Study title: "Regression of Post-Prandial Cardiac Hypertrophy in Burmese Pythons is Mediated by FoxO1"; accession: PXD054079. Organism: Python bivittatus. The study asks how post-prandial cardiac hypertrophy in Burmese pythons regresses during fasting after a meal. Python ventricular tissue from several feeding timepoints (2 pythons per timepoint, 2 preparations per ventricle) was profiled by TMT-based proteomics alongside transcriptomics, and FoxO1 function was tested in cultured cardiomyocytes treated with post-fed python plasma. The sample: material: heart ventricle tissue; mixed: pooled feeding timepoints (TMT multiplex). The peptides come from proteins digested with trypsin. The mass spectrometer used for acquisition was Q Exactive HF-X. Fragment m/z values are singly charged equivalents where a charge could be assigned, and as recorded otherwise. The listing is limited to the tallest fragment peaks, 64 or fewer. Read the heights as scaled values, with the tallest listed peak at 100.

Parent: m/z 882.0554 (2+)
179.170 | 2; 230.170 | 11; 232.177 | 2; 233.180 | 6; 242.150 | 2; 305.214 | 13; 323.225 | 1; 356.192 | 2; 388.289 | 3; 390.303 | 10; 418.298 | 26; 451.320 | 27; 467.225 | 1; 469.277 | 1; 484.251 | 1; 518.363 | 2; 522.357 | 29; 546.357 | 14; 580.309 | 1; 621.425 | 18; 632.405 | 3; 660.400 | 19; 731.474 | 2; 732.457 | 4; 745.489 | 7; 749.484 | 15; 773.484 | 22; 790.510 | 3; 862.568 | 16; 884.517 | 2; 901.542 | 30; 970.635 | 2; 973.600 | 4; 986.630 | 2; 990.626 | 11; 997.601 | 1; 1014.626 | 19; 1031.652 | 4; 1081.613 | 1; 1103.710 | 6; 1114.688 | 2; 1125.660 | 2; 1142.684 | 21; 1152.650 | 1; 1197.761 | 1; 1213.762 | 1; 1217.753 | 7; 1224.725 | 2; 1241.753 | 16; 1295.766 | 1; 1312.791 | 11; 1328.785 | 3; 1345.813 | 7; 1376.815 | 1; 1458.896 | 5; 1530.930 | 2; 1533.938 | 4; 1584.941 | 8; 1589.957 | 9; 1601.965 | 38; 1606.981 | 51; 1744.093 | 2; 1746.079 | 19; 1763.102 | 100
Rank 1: (+304.21)-LQNLQLQVAK(+304.21)
Posterior probability: 99%
Modifications: a TMTpro tag on the N-terminus and a TMTpro tag on K10 | Molecular formula: C67[13C]14H141N17[15N]4O21 | Calculated mass: 1762.0962 Da | Precursor error: +0.0 ppm | Matched intensity: 73% | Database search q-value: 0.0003 | Protein: Sterol carrier protein 2 (SCP2, A0A9F2WCJ2)
Matched peaks: 451.320 y1; 522.357 y2; 621.425 y3; 749.484 y4; 862.568 y5; 990.626 y6; 1103.710 y7; 1217.753 y8; 1345.813 y9; 418.298 b1; 546.357 b2; 660.400 b3; 773.484 b4; 901.542 b5; 1014.626 b6; 1142.684 b7; 1241.753 b8; 1312.791 b9; 731.474 y4-H2O; 732.457 y4-NH3; 973.600 y6-NH3; 1328.785 y9-NH3; 884.517 b5-NH3; 997.601 b6-NH3; 1125.660 b7-NH3; 1224.725 b8-NH3; 1295.766 b9-NH3; 390.303 a1; 518.363 a2; 632.405 a3; 745.489 a4; 986.630 a6; 1114.688 a7; 1213.762 a8; 1763.102 prec; 242.150 int LQ; 356.192 int QNL; 469.277 int NLQL; 484.251 int QNLQ; 305.214 tag ion